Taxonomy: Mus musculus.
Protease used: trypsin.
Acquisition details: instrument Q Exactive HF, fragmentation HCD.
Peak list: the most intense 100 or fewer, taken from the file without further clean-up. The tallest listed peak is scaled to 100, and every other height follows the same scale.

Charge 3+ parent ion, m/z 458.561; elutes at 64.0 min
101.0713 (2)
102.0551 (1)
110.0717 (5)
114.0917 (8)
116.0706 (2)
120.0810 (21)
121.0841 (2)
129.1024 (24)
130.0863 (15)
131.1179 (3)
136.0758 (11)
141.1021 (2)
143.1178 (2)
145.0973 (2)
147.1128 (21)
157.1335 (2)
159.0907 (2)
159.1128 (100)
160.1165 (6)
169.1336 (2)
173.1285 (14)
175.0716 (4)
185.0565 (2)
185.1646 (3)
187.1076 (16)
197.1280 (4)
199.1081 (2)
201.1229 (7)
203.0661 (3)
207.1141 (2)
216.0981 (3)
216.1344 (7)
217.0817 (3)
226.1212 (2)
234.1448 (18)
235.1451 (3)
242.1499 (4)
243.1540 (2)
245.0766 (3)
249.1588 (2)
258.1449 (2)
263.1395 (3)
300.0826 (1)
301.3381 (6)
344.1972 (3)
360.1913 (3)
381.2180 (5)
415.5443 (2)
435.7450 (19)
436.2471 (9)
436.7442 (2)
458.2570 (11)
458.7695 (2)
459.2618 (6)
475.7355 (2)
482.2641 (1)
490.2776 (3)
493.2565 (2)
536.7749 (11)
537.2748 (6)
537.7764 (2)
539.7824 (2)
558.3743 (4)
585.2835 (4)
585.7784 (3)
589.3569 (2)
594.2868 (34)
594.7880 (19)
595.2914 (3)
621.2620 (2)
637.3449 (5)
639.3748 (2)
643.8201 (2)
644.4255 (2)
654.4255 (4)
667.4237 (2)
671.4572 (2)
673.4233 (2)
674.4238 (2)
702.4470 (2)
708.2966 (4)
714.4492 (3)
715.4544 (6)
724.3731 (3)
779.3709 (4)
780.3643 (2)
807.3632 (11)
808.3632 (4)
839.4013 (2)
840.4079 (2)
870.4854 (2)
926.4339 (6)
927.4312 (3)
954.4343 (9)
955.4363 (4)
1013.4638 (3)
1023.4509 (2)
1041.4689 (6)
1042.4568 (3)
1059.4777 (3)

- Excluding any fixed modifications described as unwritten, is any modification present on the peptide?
  The answer is no.

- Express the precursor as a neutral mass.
  The calculation (m/z − 1.00728) × 3 returns 1372.661 Da.

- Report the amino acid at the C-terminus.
  It is lysine (K).

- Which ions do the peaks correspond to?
  147.11 -> y1 +K, 234.14 -> y2 +S, 381.22 -> y3 +F, 870.49 -> y7, 435.75 -> y7(2+), 493.26 -> y8(2+) +D, 536.77 -> y9(2+) +S, 594.29 -> y10(2+) +D, 643.82 -> y11(2+) +V, 187.11 -> b2 +SV, 807.36 -> b7, 129.10 -> y1-18, 130.09 -> y1-17, 216.13 -> y2-18, 585.28 -> y10-18(2+), 159.11 -> a2, 779.37 -> a7, 175.07 -> internal DS-28, 185.06 -> internal DS-18, 203.07 -> internal DS, 490.28 -> internal FRSV, 120.08 -> F immonium, 121.08 -> F immonium isotope, 160.12 -> a2 isotope, 436.25 -> y7(2+) isotope, 537.27 -> y9(2+) isotope, 537.78 -> y9(2+) 2nd isotope, 594.79 -> y10(2+) isotope, 595.29 -> y10(2+) 2nd isotope, 808.36 -> b7 isotope

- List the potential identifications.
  {"SVDSDFRSVFSK": "99%"}

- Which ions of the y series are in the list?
  y1, y2, y3, y7, y8, y9, y10 and y11.